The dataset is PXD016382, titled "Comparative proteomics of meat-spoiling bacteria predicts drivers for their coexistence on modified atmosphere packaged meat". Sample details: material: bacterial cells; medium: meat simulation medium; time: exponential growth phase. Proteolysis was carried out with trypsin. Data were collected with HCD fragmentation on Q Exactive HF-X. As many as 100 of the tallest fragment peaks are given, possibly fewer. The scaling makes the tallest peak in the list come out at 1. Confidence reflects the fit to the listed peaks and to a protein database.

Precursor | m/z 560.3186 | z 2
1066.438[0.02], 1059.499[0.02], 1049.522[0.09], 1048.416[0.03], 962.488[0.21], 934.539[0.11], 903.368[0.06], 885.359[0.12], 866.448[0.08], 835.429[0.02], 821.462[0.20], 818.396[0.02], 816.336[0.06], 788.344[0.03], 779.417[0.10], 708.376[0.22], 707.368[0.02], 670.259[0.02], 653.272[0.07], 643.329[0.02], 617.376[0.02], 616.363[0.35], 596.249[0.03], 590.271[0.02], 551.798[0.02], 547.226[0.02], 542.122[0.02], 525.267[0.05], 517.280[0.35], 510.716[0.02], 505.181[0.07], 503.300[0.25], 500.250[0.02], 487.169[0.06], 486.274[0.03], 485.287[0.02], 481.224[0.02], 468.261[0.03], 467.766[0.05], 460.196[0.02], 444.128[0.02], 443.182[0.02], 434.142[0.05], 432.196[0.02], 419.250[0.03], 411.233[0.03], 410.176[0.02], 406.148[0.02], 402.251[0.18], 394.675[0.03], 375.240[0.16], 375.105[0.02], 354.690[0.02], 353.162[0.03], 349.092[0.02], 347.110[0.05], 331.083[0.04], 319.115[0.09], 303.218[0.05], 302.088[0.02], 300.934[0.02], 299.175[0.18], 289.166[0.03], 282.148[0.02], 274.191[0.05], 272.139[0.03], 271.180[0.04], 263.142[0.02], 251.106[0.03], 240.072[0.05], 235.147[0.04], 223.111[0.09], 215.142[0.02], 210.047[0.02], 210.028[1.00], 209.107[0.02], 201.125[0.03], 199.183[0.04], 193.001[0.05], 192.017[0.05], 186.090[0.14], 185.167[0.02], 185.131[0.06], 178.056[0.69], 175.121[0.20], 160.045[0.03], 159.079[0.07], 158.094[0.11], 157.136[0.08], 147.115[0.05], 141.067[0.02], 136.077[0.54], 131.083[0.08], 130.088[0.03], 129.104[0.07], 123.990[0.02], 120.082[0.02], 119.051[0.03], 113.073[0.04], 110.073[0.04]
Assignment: NALIFEEKR
Estimated confidence: 0.99
PTMs: none | Elemental formula: C50H82N14O15 | Monoisotopic mass: 1118.6084 Da | Precursor mass error: +12.7 ppm | Explained intensity: 20% | Backbone bonds with an ion: 6 of 8 | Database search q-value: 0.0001
Peak identities: 175.121 y(1), 303.218 y(2), 708.376 y(5), 354.690 y(5)^2, 821.462 y(6), 411.233 y(6)^2, 934.539 y(7), 503.300 y(8)^2, 186.090 b(2), 299.175 b(3), 282.148 b(3)-NH3, 158.094 a(2), 271.180 a(3), 120.082 immonium F
Probably co-isolated: NTHGADGYSYVDLNR, 3+, precursor 561.27. Ions: 289.166 y(2), 353.162 b(3), 402.251 y(3), 481.224 b(5), 517.280 y(4), 596.249 b(6), 653.272 b(7), 779.417 y(6), 816.336 b(8), 866.448 y(7), 903.368 b(9), 1066.438 b(10)